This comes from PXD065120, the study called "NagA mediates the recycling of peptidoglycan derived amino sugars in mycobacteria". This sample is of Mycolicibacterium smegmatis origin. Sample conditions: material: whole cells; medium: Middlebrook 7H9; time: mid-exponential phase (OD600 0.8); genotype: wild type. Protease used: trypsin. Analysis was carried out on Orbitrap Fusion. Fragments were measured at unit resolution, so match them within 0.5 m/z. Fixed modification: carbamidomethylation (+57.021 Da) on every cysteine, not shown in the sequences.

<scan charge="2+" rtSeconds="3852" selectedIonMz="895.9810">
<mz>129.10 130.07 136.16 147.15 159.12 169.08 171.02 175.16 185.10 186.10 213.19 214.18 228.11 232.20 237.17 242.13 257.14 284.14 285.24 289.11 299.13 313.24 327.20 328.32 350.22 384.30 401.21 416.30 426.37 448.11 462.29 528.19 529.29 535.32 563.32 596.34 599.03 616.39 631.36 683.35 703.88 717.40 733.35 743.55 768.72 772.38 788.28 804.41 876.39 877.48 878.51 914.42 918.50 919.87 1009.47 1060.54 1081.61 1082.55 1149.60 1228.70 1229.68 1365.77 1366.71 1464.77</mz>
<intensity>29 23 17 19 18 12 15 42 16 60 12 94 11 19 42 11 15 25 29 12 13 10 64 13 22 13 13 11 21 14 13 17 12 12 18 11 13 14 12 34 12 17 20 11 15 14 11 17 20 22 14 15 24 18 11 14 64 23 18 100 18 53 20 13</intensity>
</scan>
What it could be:
1. NVIVHFYNSTSILQR (99%)
Modifications: none
Monoisotopic mass: 1789.9475 Da
Precursor mass error: -0.0 ppm
Share of listed intensity explained: 53%
Cleavages seen: 11 of 14
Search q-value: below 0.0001
Taxon: Mycolicibacterium smegmatis
Peak assignments: 1228.70 y10 | 214.18 b2 | 327.20 b3 | 1081.61 y9 | 186.10 a2 | 1365.77 y11 | 175.16 y1 | 683.35 y11++ | 285.24 y2-H2O | 918.50 y8 | 1082.55 y9 M+1 | 426.37 b4 | 1366.71 y11 M+1 | 1229.68 y10 M+1 | 563.32 b5 | 136.16 Imm-Y | 717.40 y6 | 804.41 y7 | 616.39 y5 | 1464.77 y12 | 535.32 a5 | 416.30 y3